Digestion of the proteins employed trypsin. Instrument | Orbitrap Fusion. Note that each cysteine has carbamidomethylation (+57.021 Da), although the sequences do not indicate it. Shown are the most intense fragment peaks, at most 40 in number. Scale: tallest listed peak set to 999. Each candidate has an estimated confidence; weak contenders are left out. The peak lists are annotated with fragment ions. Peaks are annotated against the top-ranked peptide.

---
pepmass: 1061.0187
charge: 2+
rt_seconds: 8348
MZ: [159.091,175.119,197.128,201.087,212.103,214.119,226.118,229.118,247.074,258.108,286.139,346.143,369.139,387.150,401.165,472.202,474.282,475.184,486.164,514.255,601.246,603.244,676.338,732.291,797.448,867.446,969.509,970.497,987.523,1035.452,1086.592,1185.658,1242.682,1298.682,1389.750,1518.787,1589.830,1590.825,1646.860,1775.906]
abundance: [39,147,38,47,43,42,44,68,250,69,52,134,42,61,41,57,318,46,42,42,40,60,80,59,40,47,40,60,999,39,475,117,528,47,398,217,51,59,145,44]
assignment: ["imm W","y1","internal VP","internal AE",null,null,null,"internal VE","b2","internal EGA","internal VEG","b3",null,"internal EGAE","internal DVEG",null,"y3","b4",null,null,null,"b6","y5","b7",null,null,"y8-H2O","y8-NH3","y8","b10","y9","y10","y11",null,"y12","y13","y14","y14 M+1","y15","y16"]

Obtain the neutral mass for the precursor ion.
The calculation (m/z − 1.00728) × 2 returns 2120.023 Da.

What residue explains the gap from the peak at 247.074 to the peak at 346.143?
With a residue mass of 99.068, valine (V) matches the gap of 99.069.

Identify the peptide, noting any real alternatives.
MDVEGAEFGVVPTLSDWLR
Conf.: 99%

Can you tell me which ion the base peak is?
The ion at m/z 987.523 is y8, corresponding to the last 8 residues (PTLSDWLR), charge 1+.